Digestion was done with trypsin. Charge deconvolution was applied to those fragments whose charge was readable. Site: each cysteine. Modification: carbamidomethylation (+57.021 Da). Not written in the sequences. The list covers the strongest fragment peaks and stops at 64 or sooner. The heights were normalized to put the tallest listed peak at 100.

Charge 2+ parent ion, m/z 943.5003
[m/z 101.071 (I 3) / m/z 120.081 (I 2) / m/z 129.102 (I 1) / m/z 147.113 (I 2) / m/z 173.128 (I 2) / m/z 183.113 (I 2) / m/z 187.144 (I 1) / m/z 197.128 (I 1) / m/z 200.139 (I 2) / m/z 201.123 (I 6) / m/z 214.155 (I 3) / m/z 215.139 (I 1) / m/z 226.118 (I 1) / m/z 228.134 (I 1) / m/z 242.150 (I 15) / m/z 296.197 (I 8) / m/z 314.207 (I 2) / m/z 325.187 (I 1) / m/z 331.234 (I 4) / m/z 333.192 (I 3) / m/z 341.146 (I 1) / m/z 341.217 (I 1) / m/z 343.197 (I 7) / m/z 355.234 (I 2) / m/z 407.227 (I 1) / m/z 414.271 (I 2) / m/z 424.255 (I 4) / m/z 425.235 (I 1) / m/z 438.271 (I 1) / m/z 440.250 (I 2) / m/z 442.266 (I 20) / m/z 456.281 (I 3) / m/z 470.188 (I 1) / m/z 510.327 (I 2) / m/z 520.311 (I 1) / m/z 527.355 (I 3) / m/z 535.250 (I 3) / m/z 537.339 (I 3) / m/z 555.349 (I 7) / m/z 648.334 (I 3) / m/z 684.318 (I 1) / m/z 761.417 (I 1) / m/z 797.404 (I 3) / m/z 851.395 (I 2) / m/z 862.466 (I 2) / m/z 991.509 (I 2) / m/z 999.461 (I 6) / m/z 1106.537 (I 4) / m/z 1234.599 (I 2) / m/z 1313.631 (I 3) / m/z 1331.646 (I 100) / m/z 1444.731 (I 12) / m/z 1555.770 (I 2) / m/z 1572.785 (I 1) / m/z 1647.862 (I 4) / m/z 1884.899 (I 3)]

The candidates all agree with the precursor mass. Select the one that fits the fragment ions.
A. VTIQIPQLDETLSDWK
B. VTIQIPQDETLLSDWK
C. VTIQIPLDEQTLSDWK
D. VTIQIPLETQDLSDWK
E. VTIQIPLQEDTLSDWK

Choose B, VTIQIPQDETLLSDWK.

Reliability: high
Marked peaks: 147.11 is y1 | 333.19 is y2 | 535.25 is y4 | 648.33 is y5 | 761.42 is y6 | 862.47 is y7 | 991.51 is y8 | 1106.54 is y9 | 1234.60 is y10 | 1331.65 is y11 | 1444.73 is y12 | 1572.79 is y13 | 201.12 is b2 | 314.21 is b3 | 442.27 is b4 | 555.35 is b5 | 129.10 is y1-H2O | 1313.63 is y11-H2O | 1555.77 is y13-NH3 | 183.11 is b2-H2O | 296.20 is b3-H2O | 424.26 is b4-H2O | 425.24 is b4-NH3 | 537.34 is b5-H2O | 173.13 is a2 | 414.27 is a4 | 527.36 is a5 | 187.14 is int(TI-CO) | 197.13 is int(TI-H2O) | 214.16 is int(IQ-CO) | 215.14 is int(TI) | 226.12 is int(PQ) | 242.15 is int(IQ) | 325.19 is int(TIQ-H2O) | 341.15 is int(PQD) | 343.20 is int(TIQ) | 355.23 is int(IQI) | 456.28 is int(TIQI) | 470.19 is int(PQDE) | 684.32 is int(PQDETL) | 101.07 is immonium Q